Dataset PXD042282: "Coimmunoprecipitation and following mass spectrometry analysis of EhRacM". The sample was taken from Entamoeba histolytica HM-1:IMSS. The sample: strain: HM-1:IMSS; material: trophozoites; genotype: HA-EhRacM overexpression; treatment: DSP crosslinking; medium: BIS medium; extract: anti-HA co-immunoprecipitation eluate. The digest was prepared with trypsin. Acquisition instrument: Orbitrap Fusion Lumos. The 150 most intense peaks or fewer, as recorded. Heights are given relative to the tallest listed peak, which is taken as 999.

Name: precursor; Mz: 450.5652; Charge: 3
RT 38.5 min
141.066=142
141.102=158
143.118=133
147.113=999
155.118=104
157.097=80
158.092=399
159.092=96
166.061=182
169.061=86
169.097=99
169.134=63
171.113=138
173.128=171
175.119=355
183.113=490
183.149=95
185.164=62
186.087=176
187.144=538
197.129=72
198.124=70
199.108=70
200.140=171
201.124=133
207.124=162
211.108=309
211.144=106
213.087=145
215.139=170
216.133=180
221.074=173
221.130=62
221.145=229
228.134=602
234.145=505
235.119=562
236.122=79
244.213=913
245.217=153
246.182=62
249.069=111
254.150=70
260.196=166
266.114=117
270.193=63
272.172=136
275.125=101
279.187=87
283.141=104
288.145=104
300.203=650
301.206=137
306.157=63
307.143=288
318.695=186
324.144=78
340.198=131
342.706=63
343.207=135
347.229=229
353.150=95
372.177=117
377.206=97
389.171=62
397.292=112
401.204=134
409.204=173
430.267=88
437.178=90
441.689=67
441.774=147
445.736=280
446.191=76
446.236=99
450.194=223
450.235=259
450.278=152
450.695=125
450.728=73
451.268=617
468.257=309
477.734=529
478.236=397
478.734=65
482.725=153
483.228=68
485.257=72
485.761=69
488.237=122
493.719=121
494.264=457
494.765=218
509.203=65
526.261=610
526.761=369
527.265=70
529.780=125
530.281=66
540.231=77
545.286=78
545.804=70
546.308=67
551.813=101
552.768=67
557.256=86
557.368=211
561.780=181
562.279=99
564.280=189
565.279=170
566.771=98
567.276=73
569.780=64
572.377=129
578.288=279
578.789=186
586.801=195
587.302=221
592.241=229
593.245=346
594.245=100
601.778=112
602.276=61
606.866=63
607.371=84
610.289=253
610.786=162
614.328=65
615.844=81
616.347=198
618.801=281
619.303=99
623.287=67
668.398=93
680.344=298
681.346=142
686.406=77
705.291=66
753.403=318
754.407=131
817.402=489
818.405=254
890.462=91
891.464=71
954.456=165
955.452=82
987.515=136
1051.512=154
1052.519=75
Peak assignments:
* 147.113 = y(1)
* 234.145 = y(2)
* 347.229 = y(3)
* 494.264 = y(4)
* 680.344 = y(5)
* 817.402 = y(6)
* 409.204 = y(6)++
* 954.456 = y(7)
* 477.734 = y(7)++
* 1051.512 = y(8)
* 526.261 = y(8)++
* 561.780 = y(9)++
* 618.801 = y(10)++
* 228.134 = b(2)
* 216.133 = y(2)-H2O
* 430.267 = y(4)-CH4SO
* 616.347 = y(5)-CH4SO
* 753.403 = y(6)-CH4SO
* 377.206 = y(6)-CH4SO++
* 890.462 = y(7)-CH4SO
* 445.736 = y(7)-CH4SO++
* 987.515 = y(8)-CH4SO
* 529.780 = y(9)-CH4SO++
* 552.768 = y(9)-H2O++
* 586.801 = y(10)-CH4SO++
* 610.289 = y(10)-NH3++
* 211.108 = b(2)-NH3
* 493.719 = b(8)-NH3++
* 200.140 = a(2)
* 283.141 = int(NAP)
* 306.157 = int(APH)
* 372.177 = int(PHH)
* 705.291 = int(PHHWM[Oxidation])
* 159.092 = Imm-W
* 446.236 = y(7)-CH4SO++ isotope
* 478.236 = y(7)++ isotope
* 478.734 = y(7)++ 2nd isotope
* 526.761 = y(8)++ isotope
* 527.265 = y(8)++ 2nd isotope
* 530.281 = y(9)-CH4SO++ isotope
* 562.279 = y(9)++ isotope
* 587.302 = y(10)-CH4SO++ isotope
* 610.786 = y(10)-NH3++ isotope
* 619.303 = y(10)++ isotope
* 681.346 = y(5) isotope
* 754.407 = y(6)-CH4SO isotope
* 818.405 = y(6) isotope
* 891.464 = y(7)-CH4SO isotope
* 955.452 = y(7) isotope
* 1052.519 = y(8) isotope
Match: LNAPHHWM[Oxidation]LSK, probability 0.99
Calculated monoisotopic mass: 1348.6710 Da
Mass error: +2.0 ppm
Matched intensity: 41%
Bonds covered: 10 of 10
Neutral mass: 1348.674 Da
Order taken from the database: none